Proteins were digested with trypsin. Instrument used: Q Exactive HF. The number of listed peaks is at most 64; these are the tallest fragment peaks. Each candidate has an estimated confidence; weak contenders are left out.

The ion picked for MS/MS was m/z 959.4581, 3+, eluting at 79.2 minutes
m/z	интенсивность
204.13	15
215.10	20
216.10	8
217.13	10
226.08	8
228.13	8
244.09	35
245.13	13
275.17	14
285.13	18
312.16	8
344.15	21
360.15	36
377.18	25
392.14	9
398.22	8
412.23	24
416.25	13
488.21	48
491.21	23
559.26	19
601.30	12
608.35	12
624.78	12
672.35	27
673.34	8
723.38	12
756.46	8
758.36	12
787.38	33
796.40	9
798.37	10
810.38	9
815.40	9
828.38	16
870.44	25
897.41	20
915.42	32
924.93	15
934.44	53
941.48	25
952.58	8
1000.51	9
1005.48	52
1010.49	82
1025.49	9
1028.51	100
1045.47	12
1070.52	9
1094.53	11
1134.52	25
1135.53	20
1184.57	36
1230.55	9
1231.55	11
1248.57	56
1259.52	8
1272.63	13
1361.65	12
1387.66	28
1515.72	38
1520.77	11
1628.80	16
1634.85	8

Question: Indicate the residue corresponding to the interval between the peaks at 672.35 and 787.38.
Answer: Difference 115.03, in line with aspartate (D) (residue mass 115.03).

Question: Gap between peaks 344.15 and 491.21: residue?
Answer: The gap comes to 147.06. The residue that fits is phenylalanine (F), residue mass 147.07.

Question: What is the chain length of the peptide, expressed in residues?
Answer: Peptide length = 25 residues.

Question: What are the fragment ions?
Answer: y2 (204.13); y3 (275.17); y4 (412.23); y5 (559.26); y6 (672.35); y7 (787.38); y8 (934.44); y9 (1005.48); y10 (1134.52); y11 (1248.57); y11(2+) (624.78); y12 (1361.65); y16(2+) (924.93); b2 (215.10); b3 (344.15); b4 (491.21); b8 (915.42); b9 (1028.51); b11 (1272.63); b12 (1387.66); b13 (1515.72); b13(2+) (758.36); b14 (1628.80); y6-CH4SO (608.35); y7-CH4SO (723.38); y8-CH4SO (870.44); y9-CH4SO (941.48); y10-CH4SO (1070.52); y11-H2O (1230.55); y11-NH3 (1231.55); y20-NH3(2+) (1135.53); y21-H2O(2+) (1184.57); b7-H2O (810.38); b8-H2O (897.41); b9-H2O (1010.49); a9 (1000.51); int. DQ-CO (216.10); int. PF-CO (217.13); int. IN (228.13); int. DQ (244.09); int. PF (245.13); int. PFD (360.15); int. DEF (392.14); int. PFDQ (488.21); int. PFDQI (601.30)

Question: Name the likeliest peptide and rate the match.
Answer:
1. VDEFVTHSLPFDQINEAFDLM(ox)HAGK - 99%